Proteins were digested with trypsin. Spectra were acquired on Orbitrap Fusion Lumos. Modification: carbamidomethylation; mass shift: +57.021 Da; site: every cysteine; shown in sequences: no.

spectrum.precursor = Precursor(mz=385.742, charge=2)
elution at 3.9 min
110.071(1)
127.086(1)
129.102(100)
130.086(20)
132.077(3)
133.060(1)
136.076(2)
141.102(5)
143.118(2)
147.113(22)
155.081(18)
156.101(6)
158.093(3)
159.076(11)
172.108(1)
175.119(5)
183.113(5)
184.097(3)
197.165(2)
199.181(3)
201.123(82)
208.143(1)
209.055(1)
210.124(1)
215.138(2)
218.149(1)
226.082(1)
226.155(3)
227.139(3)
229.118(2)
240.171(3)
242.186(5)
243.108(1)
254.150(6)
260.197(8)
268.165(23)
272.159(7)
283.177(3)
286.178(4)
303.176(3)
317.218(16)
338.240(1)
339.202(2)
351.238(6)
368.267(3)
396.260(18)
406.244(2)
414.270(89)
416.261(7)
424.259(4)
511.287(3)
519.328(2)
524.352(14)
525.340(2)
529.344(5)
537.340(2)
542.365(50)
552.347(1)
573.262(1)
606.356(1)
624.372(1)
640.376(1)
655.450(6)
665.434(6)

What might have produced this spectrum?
{"DIKPGLK": 0.99}

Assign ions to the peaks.
ion	m/z
internal-PG-CO	127.086
y1-H2O	129.102
y1-NH3	130.086
y1	147.113
internal-PG	155.081
a2	201.123
internal-KP	226.155
b2	229.118
y2-H2O	242.186
y2	260.197
internal-PGL	268.165
internal-KPG	283.177
y3	317.218
b3-H2O	339.202
y4-H2O	396.260
y4	414.270
b5	511.287
y5-NH3	525.340
y5	542.365
b6-H2O	606.356
b6	624.372
y6	655.450

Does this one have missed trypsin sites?
No.

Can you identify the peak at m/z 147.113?
m/z 147.113 represents y1, namely the last residue (K), charge 1+.